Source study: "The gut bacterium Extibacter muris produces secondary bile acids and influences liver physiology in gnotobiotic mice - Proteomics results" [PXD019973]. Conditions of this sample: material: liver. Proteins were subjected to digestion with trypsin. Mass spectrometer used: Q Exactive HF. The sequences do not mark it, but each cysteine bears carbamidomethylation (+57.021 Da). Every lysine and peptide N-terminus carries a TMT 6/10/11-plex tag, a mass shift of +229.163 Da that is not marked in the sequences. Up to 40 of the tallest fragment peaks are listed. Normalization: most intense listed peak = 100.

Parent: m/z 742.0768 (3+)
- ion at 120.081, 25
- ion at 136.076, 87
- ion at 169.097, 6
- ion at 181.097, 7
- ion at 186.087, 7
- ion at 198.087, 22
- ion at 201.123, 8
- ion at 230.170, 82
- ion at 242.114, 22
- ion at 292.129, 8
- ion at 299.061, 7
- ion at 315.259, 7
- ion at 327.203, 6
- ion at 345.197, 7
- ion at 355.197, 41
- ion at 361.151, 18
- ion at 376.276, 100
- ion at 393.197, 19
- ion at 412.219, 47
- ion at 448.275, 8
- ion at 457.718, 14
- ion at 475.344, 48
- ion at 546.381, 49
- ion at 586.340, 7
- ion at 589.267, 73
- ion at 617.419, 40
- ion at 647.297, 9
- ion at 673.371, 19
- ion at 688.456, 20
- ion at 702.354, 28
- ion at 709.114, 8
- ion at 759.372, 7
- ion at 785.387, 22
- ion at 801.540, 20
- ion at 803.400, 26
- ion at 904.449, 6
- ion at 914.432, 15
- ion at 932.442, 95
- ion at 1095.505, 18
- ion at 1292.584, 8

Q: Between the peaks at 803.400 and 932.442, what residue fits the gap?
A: Gap: 129.042 | Match: glutamate (E) | Residue mass: 129.043

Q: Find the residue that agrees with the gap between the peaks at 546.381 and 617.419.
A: That is a gap of 71.038, so it matches alanine (A) (residue mass 71.037).

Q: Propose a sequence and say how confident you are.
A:
#1 DEDITEYQSILAAAVK (99%)

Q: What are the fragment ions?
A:
mz,ion
376.28,y1
475.34,y2
546.38,y3
617.42,y4
688.46,y5
801.54,y6
345.20,b1
589.27,b3
702.35,b4
803.40,b5
932.44,b6
1095.51,b7
785.39,b5-H2O
914.43,b6-H2O
1292.58,b9-H2O
904.45,a6
201.12,internal SI
292.13,internal YQ
327.20,internal LAAA
136.08,Imm-Y
230.17,tag ion

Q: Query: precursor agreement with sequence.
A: Computed m/z 742.0753, giving +2.0 ppm error.